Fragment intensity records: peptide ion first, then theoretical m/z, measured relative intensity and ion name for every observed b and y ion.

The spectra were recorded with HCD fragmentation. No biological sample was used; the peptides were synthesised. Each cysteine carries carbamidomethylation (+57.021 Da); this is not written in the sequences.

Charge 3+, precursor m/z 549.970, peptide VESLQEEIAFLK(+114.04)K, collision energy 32
147.113 26 y1
229.118 53 b2
316.150 17 b3
325.205 5 y4^2
360.724 4 y5^2
389.251 70 y2
429.234 9 b4
502.335 50 y3
557.293 15 b5
610.338 2 y9^2
649.403 78 y4
686.336 20 b6
720.440 100 y5
815.378 31 b7
833.524 27 y6
928.462 4 b8
962.567 12 y7
999.499 2 b9
1091.609 10 y8

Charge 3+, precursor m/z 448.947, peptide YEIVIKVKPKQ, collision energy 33
147.076 27 y1
275.171 5 y2
293.113 64 b2
300.197 2 y5^2
364.245 14 y6^2
372.224 50 y3
406.197 10 b3
420.787 38 y7^2
470.321 47 y8^2
500.319 20 y4
505.266 5 b4
526.863 100 y9^2
591.384 54 y10^2
599.388 32 y5
727.482 34 y6
840.567 26 y7
939.635 8 y8

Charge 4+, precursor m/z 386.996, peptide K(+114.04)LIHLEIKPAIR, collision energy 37
175.119 21 y1
228.650 19 y4^2
288.203 10 y2
292.698 2 y5^2
356.229 2 b2
359.240 30 y3
359.557 2 y9^3
396.248 3 b9^3
456.293 100 y4
470.303 4 y8^2
538.832 11 y9^2
584.388 13 y5
595.374 2 y10^2
606.372 6 b4
697.472 11 y6
719.456 1 b5
826.515 17 y7
939.599 13 y8
1076.657 1 y9

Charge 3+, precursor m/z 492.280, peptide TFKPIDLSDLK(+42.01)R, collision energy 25
175.119 5 y1
229.658 4 y3^2
249.123 10 b2
287.171 7 y4^2
330.687 23 y5^2
345.224 19 y2
351.695 16 b6^2
377.218 3 b3
387.229 9 y6^2
408.237 10 b7^2
451.753 9 b8^2
458.309 34 y3
509.266 6 b9^2
549.811 6 y9^2
573.336 73 y4
587.355 7 b5
613.859 35 y10^2
660.367 100 y5
687.393 9 y11^2
702.382 76 b6
773.452 10 y6
815.466 21 b7
888.479 3 y7
902.498 3 b8
1017.525 6 b9
1098.615 3 y9

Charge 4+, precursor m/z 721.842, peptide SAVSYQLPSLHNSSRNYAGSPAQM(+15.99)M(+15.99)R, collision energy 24
159.076 33 b2
258.145 26 b3
345.177 10 b4
383.173 11 y6^2
508.240 2 b5
592.309 2 b11^2
597.248 3 y4
636.299 5 b6
678.333 5 b19^3
707.322 5 y12^2
712.662 48 y19^3
749.383 5 b7
750.357 30 y20^3
765.338 7 y6
793.043 20 y21^3
794.354 7 y14^2
847.397 38 y22^3
851.375 5 y15^2
852.370 3 y7
855.071 16 b24^3
876.408 100 y23^3
904.083 5 b25^3
909.431 30 y24^3
919.905 5 y16^2
980.429 2 y9
1060.511 5 b20^2
1068.489 31 y19^2
1125.031 5 y20^2
1189.060 2 y21^2